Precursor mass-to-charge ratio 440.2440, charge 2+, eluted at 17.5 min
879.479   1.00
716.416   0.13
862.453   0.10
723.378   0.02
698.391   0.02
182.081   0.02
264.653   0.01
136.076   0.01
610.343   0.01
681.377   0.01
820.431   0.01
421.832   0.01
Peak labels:
| m/z | ion |
|---|---|
| 182.081 | y1 +Y |
| 723.378 | y7 |
| 264.653 | b5 2+ |
| 610.343 | b6-NH3 |
| 681.377 | b7-NH3 |
| 879.479 | p |
| 136.076 | immonium Y |
First choice: RAGSRVAY
P(correct): 90%
Next best: none
Calculated mass: 878.4722 Da
Precursor mass error: +1.4 ppm
Matched intensity: 80%
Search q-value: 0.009
Source protein: ATP synthase F(0) complex subunit C3, mitochondrial (ATP5MC3, P48201)
Location: 15-22
Species: Homo sapiens
Order taken from the database: A2-R5, V6-A7

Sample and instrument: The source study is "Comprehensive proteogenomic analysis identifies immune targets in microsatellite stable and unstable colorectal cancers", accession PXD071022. The biological material was derived from Homo sapiens. Sample conditions: material: primary tumor tissue (colon); clinical group: colorectal signet ring cell carcinoma; extract: HLA class I peptides (W6/32 immunoprecipitation). Protease digestion: not performed. MS/MS acquired on Orbitrap Ascend.